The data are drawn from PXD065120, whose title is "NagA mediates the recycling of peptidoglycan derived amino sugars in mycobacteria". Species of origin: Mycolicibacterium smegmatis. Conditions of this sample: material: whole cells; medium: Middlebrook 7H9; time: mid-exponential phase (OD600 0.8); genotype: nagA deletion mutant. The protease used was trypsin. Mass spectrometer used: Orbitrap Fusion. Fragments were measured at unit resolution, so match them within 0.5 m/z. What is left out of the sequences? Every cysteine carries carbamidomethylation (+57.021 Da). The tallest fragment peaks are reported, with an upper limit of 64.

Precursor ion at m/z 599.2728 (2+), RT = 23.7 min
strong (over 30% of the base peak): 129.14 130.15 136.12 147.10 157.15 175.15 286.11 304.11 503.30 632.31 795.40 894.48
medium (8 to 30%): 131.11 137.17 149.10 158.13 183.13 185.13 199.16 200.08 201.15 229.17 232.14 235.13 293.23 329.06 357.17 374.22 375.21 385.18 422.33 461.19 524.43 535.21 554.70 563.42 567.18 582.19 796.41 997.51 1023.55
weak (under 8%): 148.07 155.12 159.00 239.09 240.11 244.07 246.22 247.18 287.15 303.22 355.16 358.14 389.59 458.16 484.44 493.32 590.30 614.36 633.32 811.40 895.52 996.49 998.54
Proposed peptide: SSEVYEEAQR
Chance of being right: 0.99
Monoisotopic mass: 1196.5309 Da
Precursor error: +0.1 ppm
Protein match: L-cysteine desulfhydrase Cds1 (cds1, A0R5I5)
Position in protein: 140-149
Taxon: Mycolicibacterium smegmatis
Neutral mass: 1196.531 Da
Annotated peaks: 136.12 [imm Y]; 147.10 [a2]; 157.15 [y1-H2O or b2-H2O]; 175.15 [y1 or b2]; 286.11 [b3-H2O]; 303.22 [y2]; 304.11 [b3]; 357.17 [y3-NH3]; 374.22 [y3]; 385.18 [b4-H2O]; 503.30 [y4]; 590.30 [p-H2O^2]; 614.36 [y5-H2O]; 632.31 [y5]; 633.32 [y5 isotope]; 795.40 [y6]; 796.41 [y6 isotope]; 894.48 [y7]; 1023.55 [y8]